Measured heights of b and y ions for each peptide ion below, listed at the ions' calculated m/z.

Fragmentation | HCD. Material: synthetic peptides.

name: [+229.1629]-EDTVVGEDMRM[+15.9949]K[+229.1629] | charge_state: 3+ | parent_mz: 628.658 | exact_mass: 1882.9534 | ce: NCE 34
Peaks
359.213: 8 = b1; 376.276: 12 = y1; 405.730: 100 = y4²⁺; 463.243: 6 = y5²⁺; 474.240: 27 = b2;
523.311: 4 = y2; 575.287: 15 = b3; 674.356: 38 = b4; 681.332: 8 = b10²⁺; 705.868: 8 = y10²⁺;
763.381: 2 = y11²⁺; 773.424: 17 = b5; 830.446: 6 = b6; 959.488: 8 = b7; 1074.515: 50 = b8
$$$$

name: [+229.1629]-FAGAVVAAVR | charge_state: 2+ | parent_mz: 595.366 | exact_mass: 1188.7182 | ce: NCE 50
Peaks
175.119: 91 = y1; 258.169: 2 = y5²⁺; 274.187: 9 = y2; 377.239: 30 = b1; 416.262: 10 = y4;
448.276: 14 = b2; 505.297: 40 = b3; 515.330: 4 = y5; 576.334: 100 = b4; 614.398: 2 = y6;
675.403: 65 = b5; 685.436: 2 = y7; 742.457: 5 = y8; 774.471: 18 = b6; 813.494: 7 = y9;
845.508: 5 = b7
$$$$

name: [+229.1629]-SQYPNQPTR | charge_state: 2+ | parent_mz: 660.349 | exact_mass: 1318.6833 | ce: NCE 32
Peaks
175.119: 43 = y1; 317.202: 30 = b1; 373.219: 23 = y3; 445.261: 46 = b2; 501.278: 6 = y4;
608.324: 100 = b3; 712.374: 70 = y6; 819.420: 34 = b5; 875.437: 38 = y7; 947.478: 79 = b6;
1003.496: 32 = y8; 1145.579: 25 = b8
$$$$

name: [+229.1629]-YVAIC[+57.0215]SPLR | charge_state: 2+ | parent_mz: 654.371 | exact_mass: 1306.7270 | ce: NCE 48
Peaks
175.119: 78 = y1; 288.203: 3 = y2; 385.256: 17 = y3; 393.234: 64 = b1; 472.288: 11 = y4;
492.302: 62 = b2; 563.339: 100 = b3; 632.318: 7 = y5; 676.423: 27 = b4; 816.440: 7 = y7;
836.454: 8 = b5; 915.508: 8 = y8
$$$$